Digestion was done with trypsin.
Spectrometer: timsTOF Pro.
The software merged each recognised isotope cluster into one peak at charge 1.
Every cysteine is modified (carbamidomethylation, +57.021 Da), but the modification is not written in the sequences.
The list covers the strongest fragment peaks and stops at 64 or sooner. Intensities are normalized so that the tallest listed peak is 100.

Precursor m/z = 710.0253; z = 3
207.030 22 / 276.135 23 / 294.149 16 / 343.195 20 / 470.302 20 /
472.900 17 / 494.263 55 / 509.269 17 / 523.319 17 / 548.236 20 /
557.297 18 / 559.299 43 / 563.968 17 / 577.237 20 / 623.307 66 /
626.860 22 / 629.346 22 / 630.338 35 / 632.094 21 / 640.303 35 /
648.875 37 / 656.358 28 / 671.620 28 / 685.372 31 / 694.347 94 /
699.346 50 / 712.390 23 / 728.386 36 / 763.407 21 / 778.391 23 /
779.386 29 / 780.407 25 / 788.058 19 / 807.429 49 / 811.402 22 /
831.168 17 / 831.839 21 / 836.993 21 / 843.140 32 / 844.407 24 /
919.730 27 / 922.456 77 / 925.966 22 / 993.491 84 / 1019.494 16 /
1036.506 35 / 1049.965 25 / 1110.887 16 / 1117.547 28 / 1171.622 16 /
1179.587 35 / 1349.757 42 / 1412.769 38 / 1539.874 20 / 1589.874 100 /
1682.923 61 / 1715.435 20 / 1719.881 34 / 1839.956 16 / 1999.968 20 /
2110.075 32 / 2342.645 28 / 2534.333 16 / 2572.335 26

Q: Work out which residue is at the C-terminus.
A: K, that is, lysine.

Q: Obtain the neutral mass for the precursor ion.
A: 2127.054 Da, i.e. (m/z − 1.00728) × 3.

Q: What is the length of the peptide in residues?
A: Residue count: 20.

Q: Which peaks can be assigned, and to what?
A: 294.149 is y2+ +M(+15.99)K | 494.263 is y4+ +SI | 623.307 is y5+ +E | 694.347 is y6+ +A | 807.429 is y7+ +L | 922.456 is y8+ +D | 993.491 is y9+ +A | 1179.587 is y11+ +SV | 1719.881 is y16+ | 1036.506 is b10+ | 577.237 is b5-H2O+

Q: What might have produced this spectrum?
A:
- GYTSWAIGLSVADLAESIM(+15.99)K [99%]

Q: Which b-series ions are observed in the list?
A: b10.